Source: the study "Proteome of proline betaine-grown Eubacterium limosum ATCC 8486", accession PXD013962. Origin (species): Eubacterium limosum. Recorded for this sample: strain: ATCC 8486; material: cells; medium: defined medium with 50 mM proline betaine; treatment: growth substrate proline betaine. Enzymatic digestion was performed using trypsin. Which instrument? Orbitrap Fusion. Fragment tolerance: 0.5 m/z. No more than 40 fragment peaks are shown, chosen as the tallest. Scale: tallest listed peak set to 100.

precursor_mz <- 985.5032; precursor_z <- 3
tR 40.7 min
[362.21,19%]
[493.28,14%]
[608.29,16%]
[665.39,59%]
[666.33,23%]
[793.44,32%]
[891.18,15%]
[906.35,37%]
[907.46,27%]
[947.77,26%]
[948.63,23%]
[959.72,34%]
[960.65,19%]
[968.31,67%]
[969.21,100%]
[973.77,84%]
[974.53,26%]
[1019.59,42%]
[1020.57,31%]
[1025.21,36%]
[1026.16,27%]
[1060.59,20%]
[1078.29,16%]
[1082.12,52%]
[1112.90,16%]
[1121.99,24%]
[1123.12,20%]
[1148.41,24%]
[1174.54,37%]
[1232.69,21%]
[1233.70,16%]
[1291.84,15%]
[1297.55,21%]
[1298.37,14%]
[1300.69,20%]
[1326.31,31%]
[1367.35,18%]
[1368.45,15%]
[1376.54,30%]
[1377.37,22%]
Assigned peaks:
362.21: y4
493.28: y5
608.29: y6
665.39: y7
793.44: y8
906.35: y9
1019.59: y10
1232.69: y12
891.18: y17++
1078.29: y20++
1121.99: y21++
1060.59: b10
968.31: b18++
1025.21: b19++
1297.55: b24++
1376.54: b26++
959.72: b18-H2O++
1367.35: b26-H2O++
1174.54: b22++ or b11
666.33: y7 isotope
907.46: y9 isotope
1020.57: y10 isotope
1233.70: y12 isotope
Assignment: ELIANTASFINNYTGLNVLLQGDMGTGK
Probability correct: 90%
Modifications: none | Calculated mass: 2953.4855 Da | Precursor mass error: +0.8 ppm | Intensity explained: 55% | Cleavages seen: 13 of 27 | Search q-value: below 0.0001 | Order taken from the database: E1-A7, F9-I10, N12-L16, N17-V18, G25-T26, G27-K28